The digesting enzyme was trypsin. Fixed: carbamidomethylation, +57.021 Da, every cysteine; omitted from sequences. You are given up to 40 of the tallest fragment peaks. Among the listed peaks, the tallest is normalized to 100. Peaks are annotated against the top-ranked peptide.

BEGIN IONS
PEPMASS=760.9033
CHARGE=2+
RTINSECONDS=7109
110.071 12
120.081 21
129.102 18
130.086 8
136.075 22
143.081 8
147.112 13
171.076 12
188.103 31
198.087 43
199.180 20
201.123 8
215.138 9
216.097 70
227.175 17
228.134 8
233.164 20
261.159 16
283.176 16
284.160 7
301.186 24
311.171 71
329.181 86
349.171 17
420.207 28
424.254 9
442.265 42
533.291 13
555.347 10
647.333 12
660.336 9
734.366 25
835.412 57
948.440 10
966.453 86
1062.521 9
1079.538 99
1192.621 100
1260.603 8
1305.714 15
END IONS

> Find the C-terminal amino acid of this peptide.
It is lysine (K).

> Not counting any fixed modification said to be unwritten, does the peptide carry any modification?
No modifications to list.

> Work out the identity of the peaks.
1192.621 [y11] | 1079.538 [y10] | 329.181 [b3] | 966.453 [y9] | 311.171 [b3-H2O] | 216.097 [b2] | 835.412 [y8] | 198.087 [b2-H2O] | 442.265 [b4] | 188.103 [a2] | 420.207 [y4] | 734.366 [y7] | 301.186 [a3] | 199.180 [internal II-CO] | 129.102 [y1-H2O] | 349.171 [y3] | 227.175 [internal II] | 1305.714 [y12] | 533.291 [y5] | 147.112 [y1] | 647.333 [y6] | 555.347 [b5] | 948.440 [y9-H2O] | 424.254 [b4-H2O] | 215.138 [internal TI] | 130.086 [y1-NH3] | 228.134 [internal NI]

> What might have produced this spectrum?
1) NTIIIMTSNIASDK (confidence 0.99)

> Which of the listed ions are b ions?
b2, b3, b4 and b5.

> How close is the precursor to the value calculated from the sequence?
A theoretical m/z of 760.9031 puts the error at +0.3 ppm.

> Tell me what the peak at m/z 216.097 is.
Ion: b2. m/z: 216.097. Corresponds to the first 2 residues (NT), charge 1+.